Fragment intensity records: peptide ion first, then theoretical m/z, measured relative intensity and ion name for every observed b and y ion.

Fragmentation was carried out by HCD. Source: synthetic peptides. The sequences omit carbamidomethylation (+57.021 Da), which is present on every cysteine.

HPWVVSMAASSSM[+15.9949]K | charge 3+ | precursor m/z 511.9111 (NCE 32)
147.113 13 y1
235.119 49 b2
260.637 2 b4++
278.126 4 y5++
294.148 13 y2
310.171 3 b5++
313.644 4 y6++
353.687 10 b6++
381.180 18 y3
414.683 2 y8++
419.207 3 b7++
421.198 8 b3
454.726 11 b8++
468.212 35 y4
520.267 40 b4
555.244 100 y5
619.335 41 b5
626.281 94 y6
697.319 65 y7
706.367 69 b6
828.359 9 y8
837.408 45 b7
908.445 27 b8
915.391 13 y9
979.482 3 b9

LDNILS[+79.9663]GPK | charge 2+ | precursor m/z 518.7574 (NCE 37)
147.113 41 y1
229.118 100 b2
244.166 57 y2
301.187 63 y3
343.161 77 b3
456.245 7 b4
468.185 25 y4
923.423 15 y8

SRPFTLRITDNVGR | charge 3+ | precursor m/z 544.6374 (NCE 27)
175.119 12 y1
232.140 2 y2
244.140 26 b2
387.709 2 y7++
429.751 14 b7++
445.252 40 y4
486.293 2 b8++
522.301 2 y9++
560.279 6 y5
572.825 6 y10++
589.309 6 b5
594.330 82 b10++
646.359 5 y11++
651.352 11 b11++
661.326 11 y6
694.886 100 y12++
700.886 11 b12++
702.393 3 b6
729.397 18 b13++
774.410 8 y7